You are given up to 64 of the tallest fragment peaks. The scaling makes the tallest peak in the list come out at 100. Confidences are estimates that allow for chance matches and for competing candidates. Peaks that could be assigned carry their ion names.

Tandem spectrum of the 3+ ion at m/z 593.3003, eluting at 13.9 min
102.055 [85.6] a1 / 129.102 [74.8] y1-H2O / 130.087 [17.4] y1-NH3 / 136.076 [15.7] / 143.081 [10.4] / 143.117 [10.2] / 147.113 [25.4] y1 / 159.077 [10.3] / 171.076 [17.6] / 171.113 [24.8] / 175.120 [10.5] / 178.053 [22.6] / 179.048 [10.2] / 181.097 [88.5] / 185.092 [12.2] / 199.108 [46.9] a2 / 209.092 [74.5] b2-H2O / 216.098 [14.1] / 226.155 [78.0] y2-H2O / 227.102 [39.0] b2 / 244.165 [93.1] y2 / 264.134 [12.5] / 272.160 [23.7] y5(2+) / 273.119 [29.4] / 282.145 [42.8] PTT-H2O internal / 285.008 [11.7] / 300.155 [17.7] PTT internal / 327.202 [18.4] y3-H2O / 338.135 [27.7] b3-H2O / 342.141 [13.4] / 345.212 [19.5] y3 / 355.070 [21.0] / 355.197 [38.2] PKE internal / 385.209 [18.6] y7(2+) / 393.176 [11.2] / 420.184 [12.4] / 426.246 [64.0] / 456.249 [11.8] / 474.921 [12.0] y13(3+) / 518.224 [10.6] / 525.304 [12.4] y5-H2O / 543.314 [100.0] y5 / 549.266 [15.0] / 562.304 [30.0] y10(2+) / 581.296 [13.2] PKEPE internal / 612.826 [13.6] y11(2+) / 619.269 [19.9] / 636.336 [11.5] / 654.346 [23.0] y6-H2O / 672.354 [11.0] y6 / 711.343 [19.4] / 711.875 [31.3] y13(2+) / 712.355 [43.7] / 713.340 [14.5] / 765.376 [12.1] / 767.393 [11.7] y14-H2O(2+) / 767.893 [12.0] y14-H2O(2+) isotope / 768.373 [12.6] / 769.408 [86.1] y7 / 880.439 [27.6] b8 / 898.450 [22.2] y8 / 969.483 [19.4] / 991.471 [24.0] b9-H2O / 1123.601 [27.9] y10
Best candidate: EPEPTTPKEPEPTTPK
Assignment confidence: secure, 99%
Elemental formula: C78H124N18O29 | Calculated mass: 1776.8782 Da | Mass error: +0.5 ppm | Measured neutral mass: 1776.879 Da

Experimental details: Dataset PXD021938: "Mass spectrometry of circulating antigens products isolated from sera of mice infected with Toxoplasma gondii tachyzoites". Sample conditions: organism: Mus musculus infected with Toxoplasma gondii; material: serum; treatment: infection with T. gondii RH tachyzoites; time: 60 h post-infection; extract: immunoprecipitation with anti-ESA mouse serum, SDS-PAGE. Proteolysis: trypsin. Instrument | Q Exactive HF.